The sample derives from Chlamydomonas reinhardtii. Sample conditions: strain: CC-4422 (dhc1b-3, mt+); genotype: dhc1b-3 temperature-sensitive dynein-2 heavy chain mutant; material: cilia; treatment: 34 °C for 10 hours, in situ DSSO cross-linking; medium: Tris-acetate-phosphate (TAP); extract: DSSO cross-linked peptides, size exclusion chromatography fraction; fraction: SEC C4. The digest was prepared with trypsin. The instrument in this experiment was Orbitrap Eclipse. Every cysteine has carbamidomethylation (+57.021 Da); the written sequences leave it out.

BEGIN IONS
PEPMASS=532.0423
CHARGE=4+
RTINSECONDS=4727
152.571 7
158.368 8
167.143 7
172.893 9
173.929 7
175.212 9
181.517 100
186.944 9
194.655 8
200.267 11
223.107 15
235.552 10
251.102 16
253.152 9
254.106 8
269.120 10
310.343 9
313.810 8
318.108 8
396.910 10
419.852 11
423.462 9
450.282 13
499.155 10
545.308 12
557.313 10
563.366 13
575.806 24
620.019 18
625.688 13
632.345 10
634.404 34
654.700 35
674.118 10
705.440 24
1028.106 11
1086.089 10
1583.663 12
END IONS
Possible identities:
#1 YSQLLKELGEQMAAIFRK (0.99)
Calculated mass: 2124.1401 Da; Error: -0.0 ppm; Explained intensity: 37%; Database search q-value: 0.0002; From protein: Uncharacterized protein (CHLRE_04g225200v5, A0A2K3DUK2); Protein positions: 554-571; Measured neutral mass: 2124.140 Da; Order taken from the database: Q3-L4, L5-E7, G9-M12, F16-K18
Matched peaks: 654.70 y17 3+ | 634.40 y5 | 705.44 y6 | 575.81 y10 2+ | 251.10 b2 | 223.11 a2 | 450.28 y3 | 563.37 y4 | 625.69 y16 3+ | 545.31 y14 3+ | 632.35 y11 2+